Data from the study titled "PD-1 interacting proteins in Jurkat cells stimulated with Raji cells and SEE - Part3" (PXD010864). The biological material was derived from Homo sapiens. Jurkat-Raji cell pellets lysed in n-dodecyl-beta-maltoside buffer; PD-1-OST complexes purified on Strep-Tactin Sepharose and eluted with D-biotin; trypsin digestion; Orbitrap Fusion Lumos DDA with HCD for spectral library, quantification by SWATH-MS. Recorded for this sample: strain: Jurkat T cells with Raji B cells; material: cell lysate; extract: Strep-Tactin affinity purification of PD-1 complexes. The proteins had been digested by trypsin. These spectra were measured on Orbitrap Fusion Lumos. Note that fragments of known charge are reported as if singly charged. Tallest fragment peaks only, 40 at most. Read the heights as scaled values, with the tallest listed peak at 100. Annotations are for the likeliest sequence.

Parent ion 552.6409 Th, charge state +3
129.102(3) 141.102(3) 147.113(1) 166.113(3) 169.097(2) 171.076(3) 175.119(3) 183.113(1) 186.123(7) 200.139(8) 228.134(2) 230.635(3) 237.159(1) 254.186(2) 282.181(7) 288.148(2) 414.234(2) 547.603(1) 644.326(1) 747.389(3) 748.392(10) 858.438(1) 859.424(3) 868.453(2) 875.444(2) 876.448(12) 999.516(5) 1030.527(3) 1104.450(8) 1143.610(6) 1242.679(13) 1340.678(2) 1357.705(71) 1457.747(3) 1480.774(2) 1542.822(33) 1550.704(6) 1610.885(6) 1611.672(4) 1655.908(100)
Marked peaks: 175.12 y_1 +R | 166.11 y_2^2 +R | 230.64 y_3^2 +E | 288.15 y_4^2 +D | 1030.53 y_8 | 1143.61 y_9 +L | 1242.68 y_10 +V | 1357.71 y_11 +D | 1542.82 y_12 +K(+57.02) | 414.23 b_3 +LK(+57.02)D | 1340.68 y_11-NH3 | 282.18 b_2-NH3 | 141.10 b_2-H2O^2 | 1655.91 parent | 200.14 QV-CO internal | 228.13 QV internal
Top candidate: LK(+57.02)DVLLQVDDERR
Chance of being right: 65%
Close rivals: (+57.02)-LKDVLLQVDDERR [25%]
Protein: Myosin-9 (MYH9, P35579)
Taxon: Homo sapiens
Neutral mass: 1654.901 Da